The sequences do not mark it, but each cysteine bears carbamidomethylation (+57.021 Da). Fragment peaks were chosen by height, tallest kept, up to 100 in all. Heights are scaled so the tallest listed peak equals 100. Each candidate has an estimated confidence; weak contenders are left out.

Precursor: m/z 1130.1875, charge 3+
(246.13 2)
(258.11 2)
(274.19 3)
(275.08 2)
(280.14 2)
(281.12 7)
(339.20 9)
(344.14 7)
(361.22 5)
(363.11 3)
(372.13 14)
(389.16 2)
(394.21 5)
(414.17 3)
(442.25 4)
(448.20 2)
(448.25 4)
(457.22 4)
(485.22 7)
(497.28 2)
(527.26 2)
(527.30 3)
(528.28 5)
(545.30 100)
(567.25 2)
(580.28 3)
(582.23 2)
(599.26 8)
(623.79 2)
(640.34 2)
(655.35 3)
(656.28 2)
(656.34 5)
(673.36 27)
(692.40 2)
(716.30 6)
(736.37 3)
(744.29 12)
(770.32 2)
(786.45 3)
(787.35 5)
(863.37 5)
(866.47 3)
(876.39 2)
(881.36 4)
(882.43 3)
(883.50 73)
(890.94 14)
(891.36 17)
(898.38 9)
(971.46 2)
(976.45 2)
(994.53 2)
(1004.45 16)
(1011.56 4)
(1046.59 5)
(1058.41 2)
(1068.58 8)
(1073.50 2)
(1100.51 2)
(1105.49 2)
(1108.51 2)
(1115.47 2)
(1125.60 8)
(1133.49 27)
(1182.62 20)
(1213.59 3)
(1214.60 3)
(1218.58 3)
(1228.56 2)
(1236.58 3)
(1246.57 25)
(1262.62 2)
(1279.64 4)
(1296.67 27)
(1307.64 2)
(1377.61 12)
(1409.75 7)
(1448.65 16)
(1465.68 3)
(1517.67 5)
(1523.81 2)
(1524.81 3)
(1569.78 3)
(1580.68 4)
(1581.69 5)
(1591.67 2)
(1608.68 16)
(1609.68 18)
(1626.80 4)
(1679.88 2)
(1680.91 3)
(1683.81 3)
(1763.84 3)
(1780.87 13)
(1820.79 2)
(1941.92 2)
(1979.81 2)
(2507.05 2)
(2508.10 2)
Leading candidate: AGEADYHFIEIMACPGGCINGGGQPIQPSSVR (confidence 99%)
Chemical formula: C144H222N42O47S3; Monoisotopic mass: 3387.5435 Da; Protein match: Hydrogenase, Fe-only (Cthe_0342, A3DCA1); Position in protein: 487-518; Organism: Acetivibrio thermocellus; Residues whose order the peaks leave open: A1-E3, A4-H7, V31-R32
Annotated peaks: 258.11 is b3; 274.19 is y2; 275.08 is GGC internal; 339.20 is QPI internal; 361.22 is y3; 363.11 is MAC internal; 372.13 is CPGG internal; 442.25 is y8++; 448.20 is YHF internal; 448.25 is y4; 485.22 is PGGCI internal; 497.28 is y9-H2O++; 527.26 is HFIE internal; 527.30 is y5-H2O; 528.28 is y5-NH3; 545.30 is y5; 567.25 is b10++; 599.26 is PGGCIN internal; 623.79 is b11++; 655.35 is y6-H2O; 656.34 is y6-NH3; 673.36 is y6; 716.30 is a7; 744.29 is b7; 786.45 is y7; 863.37 is a8; 866.47 is y8-NH3; 882.43 is y18-NH3++; 883.50 is y8; 890.94 is y18++; 891.36 is b8; 976.45 is a9; 994.53 is y9-NH3; 1004.45 is b9; 1011.56 is y9; 1068.58 is y10; 1105.49 is a10; 1115.47 is b10-H2O; 1125.60 is y11; 1133.49 is b10; 1182.62 is y12; 1218.58 is a11; 1228.56 is b11-H2O; 1246.57 is b11; 1279.64 is y13-NH3; 1296.67 is y13; 1377.61 is b12; 1409.75 is y14; 1448.65 is b13; 1569.78 is y15; 1580.68 is a14; 1581.69 is a14 isotope; 1608.68 is b14; 1609.68 is b14 isotope; 1626.80 is y16; 1683.81 is y17; 1763.84 is y18-NH3; 1780.87 is y18; 1979.81 is b18

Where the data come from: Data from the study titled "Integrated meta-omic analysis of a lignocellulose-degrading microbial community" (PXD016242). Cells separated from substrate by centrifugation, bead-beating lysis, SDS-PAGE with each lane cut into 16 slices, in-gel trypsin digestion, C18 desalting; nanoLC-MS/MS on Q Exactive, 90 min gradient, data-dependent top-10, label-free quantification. Recorded for this sample: organism: SEM1b microbial consortium (Ruminiclostridium thermocellum, Coprothermobacter proteolyticus, Methanothermobacter thermautotrophicus and others); material: cells from culture; medium: spruce cellulose medium; time: 13 h. Digestion: trypsin. Note that the data were acquired on Q Exactive with HCD fragmentation.